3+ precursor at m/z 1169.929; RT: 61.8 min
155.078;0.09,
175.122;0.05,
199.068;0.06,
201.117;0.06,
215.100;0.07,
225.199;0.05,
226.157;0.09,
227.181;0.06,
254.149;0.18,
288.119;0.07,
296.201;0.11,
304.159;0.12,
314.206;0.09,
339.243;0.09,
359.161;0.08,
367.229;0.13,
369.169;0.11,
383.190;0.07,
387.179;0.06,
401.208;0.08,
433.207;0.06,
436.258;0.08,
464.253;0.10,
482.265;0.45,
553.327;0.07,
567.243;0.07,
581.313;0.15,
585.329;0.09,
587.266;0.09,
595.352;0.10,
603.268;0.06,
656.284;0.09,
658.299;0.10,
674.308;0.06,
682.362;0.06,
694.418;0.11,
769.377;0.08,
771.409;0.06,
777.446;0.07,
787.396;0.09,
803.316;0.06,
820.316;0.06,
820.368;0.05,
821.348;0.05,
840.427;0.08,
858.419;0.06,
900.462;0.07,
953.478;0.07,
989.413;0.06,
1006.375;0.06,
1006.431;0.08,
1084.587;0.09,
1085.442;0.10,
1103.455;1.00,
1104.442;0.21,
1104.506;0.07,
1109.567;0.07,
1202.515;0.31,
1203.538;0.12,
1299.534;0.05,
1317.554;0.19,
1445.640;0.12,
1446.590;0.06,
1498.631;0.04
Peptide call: IISIDASEALALPGVIDVITAQDVPGENGSEEER
P(correct): 90%
Modified residues: none
Molecular formula: C150H247N39O57
Theoretical neutral mass: 3506.7628 Da
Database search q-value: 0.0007
Peaks accounted for:
1103.455: y10+
1202.515: y11+
1317.554: y12+
254.149: internal PGV
1445.640: y13+
304.159: y2+
296.201: b3-H2O+
1085.442: y10-H2O+
595.352: b6-H2O+
314.206: b3+
1084.587: b11+
900.462: b9+
288.119: internal ASE
383.190: internal VPGE
433.207: y3+
803.316: y7-NH3+
1299.534: y12-H2O+
175.122: y1+
1498.631: y14-H2O+

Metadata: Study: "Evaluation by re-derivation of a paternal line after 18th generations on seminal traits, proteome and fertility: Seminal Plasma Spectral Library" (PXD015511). The analysed material came from Oryctolagus cuniculus. The study asks whether 18 generations of selection for daily weight gain in a paternal rabbit line changed semen traits, the seminal plasma and sperm proteome, and fertility, by comparing two groups re-derived from vitrified embryos. These runs form a spectral library: a pool of seminal plasma from both groups, split into gel slices and run in data-dependent mode to support later SWATH quantification. Recorded for this sample: strain: paternal line R; material: seminal plasma; extract: 1D SDS-PAGE gel slices, in-gel trypsin digest. Proteolysis was carried out with trypsin. Acquisition instrument: TripleTOF 5600.